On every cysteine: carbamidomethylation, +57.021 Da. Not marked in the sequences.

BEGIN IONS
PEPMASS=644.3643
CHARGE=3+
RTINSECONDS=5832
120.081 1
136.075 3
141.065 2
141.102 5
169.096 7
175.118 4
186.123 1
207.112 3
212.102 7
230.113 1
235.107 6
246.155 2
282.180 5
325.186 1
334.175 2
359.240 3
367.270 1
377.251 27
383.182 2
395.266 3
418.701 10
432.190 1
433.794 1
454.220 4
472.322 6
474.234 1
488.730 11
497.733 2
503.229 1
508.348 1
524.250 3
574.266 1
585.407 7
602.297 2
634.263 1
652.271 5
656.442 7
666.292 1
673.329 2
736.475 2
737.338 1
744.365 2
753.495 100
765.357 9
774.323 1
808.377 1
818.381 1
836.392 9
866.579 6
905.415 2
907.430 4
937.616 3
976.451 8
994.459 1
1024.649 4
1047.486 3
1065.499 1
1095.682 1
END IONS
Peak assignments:
136.075	immonium Y
141.102	int PA-CO
169.096	int PA
175.118	y1
207.112	a2
212.102	int AAS-H2O
230.113	int AAS
235.107	b2
246.155	y2
282.180	int AIP
334.175	b3
359.240	y3
377.251	y7^2
395.266	int IPAL
432.190	int CSAL
433.794	y8^2
472.322	y4
508.348	int PALLL
585.407	y5
634.263	b6-H2O
652.271	b6
656.442	y6
736.475	y7-NH3
753.495	y7
765.357	b7
818.381	b8-H2O
836.392	b8
866.579	y8
907.430	b9
937.616	y9
976.451	b10-H2O
994.459	b10
1024.649	y10
1047.486	b11-H2O
1065.499	b11
1095.682	y11
Match: YAVCSALAASAIPALLLAR
Match probability: 0.99
Alternatives: nothing close
Molecular formula: C87H147N23O24S; Calculated monoisotopic mass: 1930.0710 Da; Precursor mass error: +0.0 ppm; Bond coverage: 15 of 18; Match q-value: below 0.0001; Precursor neutral mass: 1930.071 Da; Order not fixed by the main ion series: Y1-A2, C4-A6

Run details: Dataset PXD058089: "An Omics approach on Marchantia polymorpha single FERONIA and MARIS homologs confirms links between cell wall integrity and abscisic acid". The specimen is from Marchantia polymorpha. Recorded for this sample: run type: fraction series; material: thallus with rhizoids; pooled conditions: Tak-1, Tak-2, Mpfer-1, Mpmri-1; extract: strong cation exchange fractionation; fraction: SCX fraction 8. Enzyme used for proteolysis: trypsin. These are HCD spectra acquired on Q Exactive Plus.